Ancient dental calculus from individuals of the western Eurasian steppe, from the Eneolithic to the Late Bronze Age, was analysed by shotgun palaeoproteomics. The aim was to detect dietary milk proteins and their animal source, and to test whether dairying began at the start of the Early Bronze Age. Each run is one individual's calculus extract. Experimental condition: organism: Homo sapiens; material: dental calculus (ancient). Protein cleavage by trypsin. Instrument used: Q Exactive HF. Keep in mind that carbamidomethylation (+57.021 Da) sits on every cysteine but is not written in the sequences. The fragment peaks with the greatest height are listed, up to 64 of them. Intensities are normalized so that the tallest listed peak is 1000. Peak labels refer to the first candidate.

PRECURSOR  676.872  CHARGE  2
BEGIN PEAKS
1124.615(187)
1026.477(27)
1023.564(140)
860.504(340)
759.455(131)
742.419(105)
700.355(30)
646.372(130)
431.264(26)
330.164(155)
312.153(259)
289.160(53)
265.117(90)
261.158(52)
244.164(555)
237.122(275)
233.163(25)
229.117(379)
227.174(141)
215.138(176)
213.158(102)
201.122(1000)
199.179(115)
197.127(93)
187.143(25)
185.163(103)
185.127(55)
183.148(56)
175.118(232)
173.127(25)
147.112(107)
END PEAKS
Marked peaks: y1 +K 147.112 | y2 +P 244.164 | y6 646.372 | y7 +I 759.455 | y8 +T 860.504 | y9 +Y 1023.564 | y10 +T 1124.615 | b2 +DI 229.117 | b3 +T 330.164 | b3-H2O 312.153 | a2 201.122 | int(IT-CO) 187.143 | int(IT-H2O) 197.127 | int(IT) 215.138 | int(TY-CO) 237.122 | int(TY) 265.117
Peptide candidates:
#1 DITYTITTSIPK [0.50]
#2 DLTYTITTSIPK [0.50]
The sequence fits with Ile and with Leu.
Neutral mass: 1351.729 Da